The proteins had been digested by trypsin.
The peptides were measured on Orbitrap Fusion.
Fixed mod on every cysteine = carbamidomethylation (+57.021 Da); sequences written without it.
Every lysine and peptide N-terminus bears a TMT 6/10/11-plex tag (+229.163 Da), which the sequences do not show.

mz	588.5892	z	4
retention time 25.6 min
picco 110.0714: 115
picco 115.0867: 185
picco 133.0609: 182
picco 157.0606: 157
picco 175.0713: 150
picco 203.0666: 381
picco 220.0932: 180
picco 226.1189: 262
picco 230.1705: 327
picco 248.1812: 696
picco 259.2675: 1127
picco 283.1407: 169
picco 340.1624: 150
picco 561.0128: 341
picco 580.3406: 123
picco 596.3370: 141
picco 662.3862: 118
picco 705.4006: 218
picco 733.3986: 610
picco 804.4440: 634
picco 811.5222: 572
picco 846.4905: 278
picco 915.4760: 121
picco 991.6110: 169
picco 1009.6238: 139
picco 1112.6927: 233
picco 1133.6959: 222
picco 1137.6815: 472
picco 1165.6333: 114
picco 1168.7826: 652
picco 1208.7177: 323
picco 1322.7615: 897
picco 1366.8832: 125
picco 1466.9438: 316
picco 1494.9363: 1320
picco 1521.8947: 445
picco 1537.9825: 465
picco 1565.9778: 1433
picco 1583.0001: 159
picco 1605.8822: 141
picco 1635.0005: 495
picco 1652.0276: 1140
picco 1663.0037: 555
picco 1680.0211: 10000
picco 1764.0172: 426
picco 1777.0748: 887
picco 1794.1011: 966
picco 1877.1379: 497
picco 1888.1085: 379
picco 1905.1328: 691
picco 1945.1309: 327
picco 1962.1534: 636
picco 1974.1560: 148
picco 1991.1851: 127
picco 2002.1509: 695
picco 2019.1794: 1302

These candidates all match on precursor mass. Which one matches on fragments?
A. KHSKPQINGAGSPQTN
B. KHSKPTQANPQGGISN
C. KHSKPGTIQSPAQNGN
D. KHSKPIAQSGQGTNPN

B. b and y ion matches: 3 for A, 12 for B, 3 for C and 3 for D.

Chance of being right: 99%
Fragment assignments:
1680.0211: b9
1565.9778: b8
1494.9363: b7
2019.1794: b13
1652.0276: a9
1777.0748: b10
2002.1509: b13-17
1905.1328: b11
1168.7826: b4
1962.1534: b12
811.5222: b3
1663.0037: b9-17
1877.1379: a11
1537.9825: a8
203.0666: y2-17
1888.1085: b11-17
230.1705: whole tag
1945.1309: b12-17
1466.9438: a7
226.1189: PQ internal
133.0609: y1
220.0932: y2
283.1407: ANP internal
340.1624: NPQ internal
1991.1851: a13
1366.8832: b6
110.0714: immonium H